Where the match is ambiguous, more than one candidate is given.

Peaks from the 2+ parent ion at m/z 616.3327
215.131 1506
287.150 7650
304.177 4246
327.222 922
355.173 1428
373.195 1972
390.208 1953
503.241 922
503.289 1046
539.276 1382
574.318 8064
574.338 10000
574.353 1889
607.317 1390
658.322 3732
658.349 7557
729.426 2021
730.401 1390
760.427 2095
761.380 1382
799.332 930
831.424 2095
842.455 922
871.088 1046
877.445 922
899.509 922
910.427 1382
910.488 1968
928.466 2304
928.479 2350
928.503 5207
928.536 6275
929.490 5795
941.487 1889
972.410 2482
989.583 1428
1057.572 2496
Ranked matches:
* FRPAADAIGTGR - 0.99
Modifications: none
Monoisotopic mass: 1230.6469 Da
Error: +3.2 ppm
Backbone bonds with an ion: 7 of 11
Stretches of unproven order: F1-R2, A4-D6, T10-G11
What each peak is:
287.150: b2-NH3+
304.177: b2+
373.195: y4-NH3+
390.208: y4+
503.289: y5+
539.276: int. PAADAI
574.338: y6+
607.317: parent-H2O++
658.322: b6+
831.424: y9+
842.455: b8+
899.509: b9+
910.488: y10-H2O+
928.479: y10+
1057.572: b11+

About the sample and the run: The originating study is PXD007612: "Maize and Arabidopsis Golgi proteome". The study covers Arabidopsis thaliana and Zea mays. The study compares the proteomes of ER and Golgi membranes isolated by flotation centrifugation from etiolated maize coleoptiles and young Arabidopsis leaves, focusing on cell wall synthesis enzymes. Maize Golgi membranes were further separated by free-flow electrophoresis into fractions to examine how the proteins are distributed across them. The digest was prepared with trypsin. The mass spectrometer used for acquisition was TripleTOF 5600.